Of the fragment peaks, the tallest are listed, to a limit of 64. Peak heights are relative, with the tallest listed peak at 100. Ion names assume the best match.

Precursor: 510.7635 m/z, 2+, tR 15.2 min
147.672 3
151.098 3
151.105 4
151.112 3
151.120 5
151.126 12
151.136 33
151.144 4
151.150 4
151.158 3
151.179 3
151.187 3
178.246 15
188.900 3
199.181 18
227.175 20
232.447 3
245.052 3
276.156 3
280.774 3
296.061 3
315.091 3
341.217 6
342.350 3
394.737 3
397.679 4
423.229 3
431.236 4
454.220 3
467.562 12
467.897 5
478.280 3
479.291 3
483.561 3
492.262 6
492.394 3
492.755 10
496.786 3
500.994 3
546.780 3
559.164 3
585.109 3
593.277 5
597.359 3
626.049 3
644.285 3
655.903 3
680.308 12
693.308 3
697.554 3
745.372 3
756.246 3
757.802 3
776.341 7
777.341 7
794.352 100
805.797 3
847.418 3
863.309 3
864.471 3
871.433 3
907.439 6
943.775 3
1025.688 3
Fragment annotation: 199.18 -> a2+; 227.18 -> b2+; 276.16 -> y2+; 341.22 -> b3+; 397.68 -> y7++; 454.22 -> y8++; 593.28 -> y5+; 680.31 -> y6+; 745.37 -> b7+; 776.34 -> y7-H2O+; 794.35 -> y7+; 907.44 -> y8+
Candidate: ILNSSTEEK
Certainty: confident
Next best: none in contention
Modified residues: none
Chemical formula: C42H73N11O18
Calculated monoisotopic mass: 1019.5135 Da
Bond coverage: 5 of 8
Protein match: Erbin (ERBIN, Q96RT1)
Residues: 711-719
Protein's organism: Homo sapiens
Order not fixed by the main ion series: S5-E7, E8-K9

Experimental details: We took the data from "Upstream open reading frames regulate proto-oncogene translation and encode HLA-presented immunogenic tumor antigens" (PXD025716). This one is from Homo sapiens. Sample conditions: material: CD34-enriched hematopoietic progenitor cells from mobilized blood; clinical group: benign (no hematological malignancy); extract: HLA class I peptides (W6/32 immunoaffinity); method: nano-LC-MS/MS, Orbitrap Fusion Lumos, CID, positive. Was there a digestion step? No, the peptides were measured without protease treatment. Fragmented using CID.